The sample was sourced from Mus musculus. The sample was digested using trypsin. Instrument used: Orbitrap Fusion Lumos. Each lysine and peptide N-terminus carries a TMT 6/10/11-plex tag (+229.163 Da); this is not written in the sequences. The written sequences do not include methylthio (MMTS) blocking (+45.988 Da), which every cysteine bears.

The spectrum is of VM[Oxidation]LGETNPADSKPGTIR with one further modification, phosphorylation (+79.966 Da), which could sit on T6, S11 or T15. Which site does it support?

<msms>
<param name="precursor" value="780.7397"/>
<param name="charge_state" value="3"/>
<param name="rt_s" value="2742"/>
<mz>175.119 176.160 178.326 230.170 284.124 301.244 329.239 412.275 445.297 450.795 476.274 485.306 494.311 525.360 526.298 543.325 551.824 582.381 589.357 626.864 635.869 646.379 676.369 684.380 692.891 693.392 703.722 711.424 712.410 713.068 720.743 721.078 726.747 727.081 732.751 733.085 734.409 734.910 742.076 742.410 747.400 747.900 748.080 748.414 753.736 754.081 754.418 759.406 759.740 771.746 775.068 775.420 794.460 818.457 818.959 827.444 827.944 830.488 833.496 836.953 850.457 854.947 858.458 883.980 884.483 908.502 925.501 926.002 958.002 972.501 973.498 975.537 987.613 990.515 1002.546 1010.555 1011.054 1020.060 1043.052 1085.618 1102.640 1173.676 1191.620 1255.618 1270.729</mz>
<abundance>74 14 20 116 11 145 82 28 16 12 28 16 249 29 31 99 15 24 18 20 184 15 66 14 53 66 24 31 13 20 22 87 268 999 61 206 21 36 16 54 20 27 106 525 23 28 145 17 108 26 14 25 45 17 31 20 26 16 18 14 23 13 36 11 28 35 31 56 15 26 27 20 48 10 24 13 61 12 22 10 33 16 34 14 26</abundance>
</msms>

Placement on T6 fits y7++ at 494.311, y10++ at 635.869 and y11++ at 692.891; placement on S11 does not. Checked against y7++ at 494.311, y5 at 543.325 and y10++ at 635.869: T6 fits, no fit for T15. Modification site T6, peptide VM[Oxidation]LGET[Phospho]NPADSKPGTIR.

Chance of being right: 0.99
Marked peaks:
175.119: y1
543.325: y5
450.795: y6++
987.613: y7
494.311: y7++
1102.640: y8
551.824: y8++
1173.676: y9
1270.729: y10
635.869: y10++
692.891: y11++
329.239: b1
476.274: b2
589.357: b3
646.379: b4
775.420: b5
526.298: y5-NH3
485.306: y7-H2O++
1085.618: y8-NH3
626.864: y10-H2O++
684.380: y11-NH3++
734.409: y12-H3PO4++
827.444: y14-H3PO4++
883.980: y15-H3PO4++
412.275: b2-CH4SO
525.360: b3-CH4SO
582.381: b4-CH4SO
711.424: b5-CH4SO
858.458: b6-H3PO4
972.501: b7-H3PO4
1255.618: b10-H3PO4
850.457: b12-H3PO4++
301.244: a1
748.080: parent-H3PO4+++
759.406: parent-CH4SO+++
775.068: parent-NH3+++
284.124: internal PAD
230.170: cleaved tag
693.392: y11++ iso1
734.910: y12-H3PO4++ iso1
827.944: y14-H3PO4++ iso1
973.498: b7-H3PO4 iso1